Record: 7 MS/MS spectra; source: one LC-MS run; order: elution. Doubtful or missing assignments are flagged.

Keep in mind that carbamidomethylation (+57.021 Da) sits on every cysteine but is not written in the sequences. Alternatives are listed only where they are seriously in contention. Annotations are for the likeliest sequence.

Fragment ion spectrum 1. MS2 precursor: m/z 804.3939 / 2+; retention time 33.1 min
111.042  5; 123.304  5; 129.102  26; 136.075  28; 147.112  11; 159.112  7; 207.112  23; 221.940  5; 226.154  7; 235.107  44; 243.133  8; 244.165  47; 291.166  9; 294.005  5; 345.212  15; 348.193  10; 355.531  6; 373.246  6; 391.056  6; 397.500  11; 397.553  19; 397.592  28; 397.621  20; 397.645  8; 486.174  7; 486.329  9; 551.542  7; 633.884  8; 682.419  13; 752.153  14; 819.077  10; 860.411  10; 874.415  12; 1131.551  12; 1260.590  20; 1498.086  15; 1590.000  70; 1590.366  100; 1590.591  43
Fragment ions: 244.165 [y2], 235.107 [b2], 136.075 [immonium Y], 129.102 [y1-H2O], 207.112 [a2], 1260.590 [y11], 345.212 [y3], 874.415 [y8], 1131.551 [y10], 147.112 [y1], 348.193 [b3], 226.154 [y2-H2O]
Assignment: YALEEKDEVAN(+0.98)TPK
Chance of being right: 0.90
Monoisotopic mass: 1606.7726 Da; Share of listed intensity explained: 36%; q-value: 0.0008

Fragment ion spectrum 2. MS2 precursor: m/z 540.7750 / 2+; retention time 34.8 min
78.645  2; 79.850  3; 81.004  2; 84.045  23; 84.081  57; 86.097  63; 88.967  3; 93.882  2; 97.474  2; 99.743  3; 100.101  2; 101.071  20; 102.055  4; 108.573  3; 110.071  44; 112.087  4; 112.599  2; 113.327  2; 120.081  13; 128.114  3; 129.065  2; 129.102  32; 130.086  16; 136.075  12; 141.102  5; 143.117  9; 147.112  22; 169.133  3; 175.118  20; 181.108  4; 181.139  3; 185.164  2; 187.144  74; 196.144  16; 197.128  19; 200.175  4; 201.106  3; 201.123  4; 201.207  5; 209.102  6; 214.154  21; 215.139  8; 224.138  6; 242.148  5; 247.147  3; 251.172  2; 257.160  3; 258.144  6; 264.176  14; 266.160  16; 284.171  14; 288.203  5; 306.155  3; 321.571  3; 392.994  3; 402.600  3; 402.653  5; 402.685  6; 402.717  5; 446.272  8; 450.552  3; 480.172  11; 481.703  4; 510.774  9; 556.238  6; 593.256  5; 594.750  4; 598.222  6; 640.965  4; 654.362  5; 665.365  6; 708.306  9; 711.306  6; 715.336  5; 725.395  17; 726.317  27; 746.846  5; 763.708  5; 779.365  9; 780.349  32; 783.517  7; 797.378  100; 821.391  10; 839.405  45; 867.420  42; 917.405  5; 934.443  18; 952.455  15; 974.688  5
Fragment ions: 797.378 [b7], 86.097 [immonium L/I], 84.081 [immonium K-NH3], 839.405 [y7], 110.071 [immonium H], 129.102 [y1-H2O], 780.349 [b7-NH3], 726.317 [y6], 84.045 [immonium Q-NH3], 147.112 [y1], 214.154 [a2], 101.071 [a1], 934.443 [b8], 266.160 [y2-H2O], 130.086 [y1-NH3], 284.171 [y2], 120.081 [immonium F], 821.391 [y7-H2O], 779.365 [b7-H2O], 708.306 [y6-H2O], 224.138 [b2-H2O], 917.405 [b8-NH3], 242.148 [b2]
Assignment: QLLFSADHK with a sodium ion in place of a proton (+21.982 Da); the site is not settled
Chance of being right: 0.90

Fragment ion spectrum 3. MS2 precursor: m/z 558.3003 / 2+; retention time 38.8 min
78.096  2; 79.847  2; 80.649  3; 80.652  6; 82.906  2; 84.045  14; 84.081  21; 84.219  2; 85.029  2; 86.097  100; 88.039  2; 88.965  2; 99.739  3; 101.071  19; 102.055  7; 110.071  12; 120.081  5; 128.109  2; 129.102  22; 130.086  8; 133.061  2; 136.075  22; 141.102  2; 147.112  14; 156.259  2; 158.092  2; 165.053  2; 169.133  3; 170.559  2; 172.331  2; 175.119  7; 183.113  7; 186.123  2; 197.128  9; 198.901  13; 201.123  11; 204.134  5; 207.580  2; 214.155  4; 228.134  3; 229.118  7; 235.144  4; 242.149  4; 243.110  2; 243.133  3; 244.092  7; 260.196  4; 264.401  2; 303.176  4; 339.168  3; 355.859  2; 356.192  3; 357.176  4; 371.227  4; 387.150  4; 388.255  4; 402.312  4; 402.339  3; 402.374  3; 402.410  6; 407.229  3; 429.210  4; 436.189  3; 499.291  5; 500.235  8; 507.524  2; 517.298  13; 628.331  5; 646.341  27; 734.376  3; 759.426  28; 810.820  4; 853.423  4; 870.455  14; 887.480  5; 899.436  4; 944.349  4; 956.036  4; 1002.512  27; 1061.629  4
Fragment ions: 86.097 [immonium L/I], 759.426 [y6], 646.341 [y5], 1002.512 [y8], 129.102 [y1-H2O], 84.081 [immonium K-NH3], 101.071 [immonium Q], 870.455 [y7-NH3], 147.112 [y1], 84.045 [immonium E-H2O], 517.298 [y4], 201.123 [a2], 500.235 [QLEE internal], 130.086 [y1-NH3], 244.092 [N(+0.98)Q internal], 102.055 [immonium E], 229.118 [b2], 628.331 [y5-H2O], 887.480 [y7], 499.291 [y4-H2O], 357.176 [b3], 260.196 [y2], 214.155 [QL-CO internal], 387.150 [EEQ internal], 242.149 [QL internal], 371.227 [y3-NH3], 388.255 [y3], 243.133 [LE internal], 339.168 [b3-H2O]
Assignment: IN(+0.98)QLEEQLK
Chance of being right: 0.99
Monoisotopic mass: 1114.5870 Da; Share of listed intensity explained: 67%; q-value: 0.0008

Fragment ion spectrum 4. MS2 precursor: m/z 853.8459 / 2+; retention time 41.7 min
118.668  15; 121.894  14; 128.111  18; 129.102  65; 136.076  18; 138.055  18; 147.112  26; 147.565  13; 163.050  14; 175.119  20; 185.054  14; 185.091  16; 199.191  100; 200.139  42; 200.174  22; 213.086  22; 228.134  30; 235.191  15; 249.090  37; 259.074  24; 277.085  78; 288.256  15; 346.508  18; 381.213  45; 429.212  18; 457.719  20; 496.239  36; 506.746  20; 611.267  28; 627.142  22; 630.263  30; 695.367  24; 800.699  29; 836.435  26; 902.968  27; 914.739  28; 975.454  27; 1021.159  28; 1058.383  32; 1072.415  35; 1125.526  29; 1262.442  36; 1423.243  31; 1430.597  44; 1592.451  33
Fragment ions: 277.085 [b2], 129.102 [y1-H2O], 381.213 [y3], 1430.597 [y13], 249.090 [a2], 496.239 [y4], 1072.415 [y9], 611.267 [y5], 147.112 [y1], 259.074 [b2-H2O], 213.086 [b2-CH4SO]
Assignment: M(+15.99)ETGSIMTNDN(+0.98)DFSK
Chance of being right: 0.90
Monoisotopic mass: 1705.6811 Da; Share of listed intensity explained: 34%; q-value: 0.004

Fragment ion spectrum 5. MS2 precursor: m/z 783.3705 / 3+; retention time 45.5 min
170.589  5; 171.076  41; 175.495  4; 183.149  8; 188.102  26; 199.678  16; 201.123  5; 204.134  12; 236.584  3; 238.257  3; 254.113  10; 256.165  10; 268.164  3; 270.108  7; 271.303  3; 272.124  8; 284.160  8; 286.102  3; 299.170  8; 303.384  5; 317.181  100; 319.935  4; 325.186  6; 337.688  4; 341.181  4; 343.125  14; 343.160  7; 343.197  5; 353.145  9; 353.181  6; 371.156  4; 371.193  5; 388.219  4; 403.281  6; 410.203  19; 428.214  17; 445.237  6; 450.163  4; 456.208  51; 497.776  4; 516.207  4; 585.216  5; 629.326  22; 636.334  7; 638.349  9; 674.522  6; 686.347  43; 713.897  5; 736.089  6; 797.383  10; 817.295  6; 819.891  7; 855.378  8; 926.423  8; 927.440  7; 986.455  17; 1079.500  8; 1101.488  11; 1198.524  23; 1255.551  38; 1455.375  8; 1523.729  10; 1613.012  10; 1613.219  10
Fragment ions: 317.181 [y3], 456.208 [b5], 686.347 [y8], 171.076 [P(+15.99)G internal], 1255.551 [y14], 1198.524 [y13], 629.326 [y7], 986.455 [y11], 428.214 [y5-NH3], 343.125 [b4], 204.134 [y2], 1101.488 [y12], 254.113 [P(+15.99)GT-H2O internal], 797.383 [y9-NH3], 299.170 [y3-H2O], 272.124 [P(+15.99)GT internal], 284.160 [P(+15.99)GL internal], 270.108 [GPD internal], 445.237 [y5], 325.186 [GPIG internal], 371.193 [y4-NH3], 201.123 [TV internal], 388.219 [y4], 341.181 [GLP(+15.99)G internal], 268.164 [GPI internal], 286.102 [b3]
Assignment: GDP(+15.99)GLP(+15.99)GTVGPIGPDGDQGPSGAP(+15.99)GK
Chance of being right: 0.65

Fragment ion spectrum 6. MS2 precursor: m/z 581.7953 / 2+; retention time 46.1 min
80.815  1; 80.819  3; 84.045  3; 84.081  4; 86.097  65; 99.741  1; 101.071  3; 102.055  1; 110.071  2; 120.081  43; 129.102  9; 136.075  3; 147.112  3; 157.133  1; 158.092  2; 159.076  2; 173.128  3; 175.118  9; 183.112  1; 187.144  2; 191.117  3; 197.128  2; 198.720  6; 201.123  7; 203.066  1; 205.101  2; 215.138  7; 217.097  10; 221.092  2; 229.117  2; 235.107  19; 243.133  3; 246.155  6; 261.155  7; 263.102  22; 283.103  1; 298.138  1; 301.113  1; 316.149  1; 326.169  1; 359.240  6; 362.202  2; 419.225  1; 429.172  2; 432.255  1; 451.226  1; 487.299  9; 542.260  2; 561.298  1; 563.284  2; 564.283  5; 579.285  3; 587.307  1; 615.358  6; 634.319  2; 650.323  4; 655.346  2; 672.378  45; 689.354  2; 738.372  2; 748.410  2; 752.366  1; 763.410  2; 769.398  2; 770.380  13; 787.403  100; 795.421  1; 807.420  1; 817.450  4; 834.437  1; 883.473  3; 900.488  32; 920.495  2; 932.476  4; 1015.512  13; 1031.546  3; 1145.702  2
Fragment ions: 787.403 [y7], 86.097 [immonium L/I], 672.378 [y6], 120.081 [immonium F], 900.488 [y8], 263.102 [b2], 235.107 [a2], 1015.512 [y9], 770.380 [y7-NH3], 175.118 [y1], 487.299 [y4], 201.123 [DL-CO internal], 246.155 [y2], 359.240 [y3], 615.358 [y5], 101.071 [immonium Q], 84.045 [immonium Q-NH3], 429.172 [N(+0.98)GQQ internal], 655.346 [y6-NH3], 158.092 [y1-NH3], 229.117 [DL internal], 301.113 [N(+0.98)GQ internal]
Assignment: FDLN(+0.98)GQQIAR
Chance of being right: 0.99
Monoisotopic mass: 1161.5778 Da; Share of listed intensity explained: 75%; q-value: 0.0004

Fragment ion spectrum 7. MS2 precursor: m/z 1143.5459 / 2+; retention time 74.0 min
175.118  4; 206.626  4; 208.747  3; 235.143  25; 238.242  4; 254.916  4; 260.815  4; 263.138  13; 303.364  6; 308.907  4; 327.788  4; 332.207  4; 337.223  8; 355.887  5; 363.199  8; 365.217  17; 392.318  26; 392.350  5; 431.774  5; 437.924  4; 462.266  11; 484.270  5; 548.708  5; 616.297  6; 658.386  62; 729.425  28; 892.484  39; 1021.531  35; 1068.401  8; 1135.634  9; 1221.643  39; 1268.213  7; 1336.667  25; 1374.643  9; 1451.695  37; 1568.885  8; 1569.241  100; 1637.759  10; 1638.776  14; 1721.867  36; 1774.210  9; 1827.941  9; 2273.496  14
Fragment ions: 658.386 [y6], 1221.643 [y11], 892.484 [y8], 1451.695 [y13], 1021.531 [y9], 729.425 [y7], 235.143 [a2], 1336.667 [y12], 1638.776 [y14 M+1], 263.138 [b2], 462.266 [y4], 1637.759 [y14], 363.199 [y3], 175.118 [y1]
Assignment: YVLN(+0.98)GTWDDSLEYAPVVSTR
Chance of being right: 0.90
Monoisotopic mass: 2285.0852 Da; Share of listed intensity explained: 51%

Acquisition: Material from Schistosoma mansoni was analysed. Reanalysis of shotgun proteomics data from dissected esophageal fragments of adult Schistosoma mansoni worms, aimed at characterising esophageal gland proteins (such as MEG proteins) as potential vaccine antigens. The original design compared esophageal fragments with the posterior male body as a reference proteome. The sample: material: esophageal fragment of adult worm; time: adult, 45 days after mouse infection. Proteins were cut into peptides with trypsin. What were the spectra measured on? Q Exactive HF.